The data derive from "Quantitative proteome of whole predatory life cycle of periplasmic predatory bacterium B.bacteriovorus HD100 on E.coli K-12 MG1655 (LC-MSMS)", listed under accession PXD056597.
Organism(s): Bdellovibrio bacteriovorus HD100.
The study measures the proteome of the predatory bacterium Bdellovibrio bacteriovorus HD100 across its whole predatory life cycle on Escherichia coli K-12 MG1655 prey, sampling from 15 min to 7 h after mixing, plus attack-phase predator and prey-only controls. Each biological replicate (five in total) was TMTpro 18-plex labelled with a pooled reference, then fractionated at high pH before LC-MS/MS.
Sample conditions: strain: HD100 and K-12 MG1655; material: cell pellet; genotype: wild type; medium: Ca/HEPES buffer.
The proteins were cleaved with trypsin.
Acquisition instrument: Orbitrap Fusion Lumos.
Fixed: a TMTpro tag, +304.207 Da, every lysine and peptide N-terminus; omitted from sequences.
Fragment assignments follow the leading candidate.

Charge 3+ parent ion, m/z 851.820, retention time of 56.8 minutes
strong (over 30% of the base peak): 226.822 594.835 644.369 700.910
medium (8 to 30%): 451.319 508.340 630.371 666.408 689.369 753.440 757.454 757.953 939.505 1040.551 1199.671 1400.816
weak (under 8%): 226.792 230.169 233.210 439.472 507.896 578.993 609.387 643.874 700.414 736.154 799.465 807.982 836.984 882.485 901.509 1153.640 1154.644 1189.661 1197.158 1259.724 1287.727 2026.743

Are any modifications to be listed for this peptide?
No, nothing to report.

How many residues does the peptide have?
It has 19 residues.

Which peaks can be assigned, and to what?
mz,ion
451.319,y1 +K
508.340,y2 +G
609.387,y3 +T
666.408,y4 +G
753.440,y5 +S
882.485,y6 +E
939.505,y7 +G
1040.551,y8 +T
1153.640,y9 +I
594.835,b8++
1287.727,b9 +V
644.369,b9++
1400.816,b10 +L
700.910,b10++
757.454,b11++ +I
807.982,b12++ +T
799.465,b12-NH3++
757.953,b11++ isotope
1154.644,y9 isotope

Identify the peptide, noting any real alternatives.
RVSQTPTNVLITGESGTGK
Reliability: 99%

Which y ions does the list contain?
y1, y2, y3, y4, y5, y6, y7, y8 and y9.

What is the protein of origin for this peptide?
Regulator protein pilR (pilR, Q6MMW0), residues 159 to 177.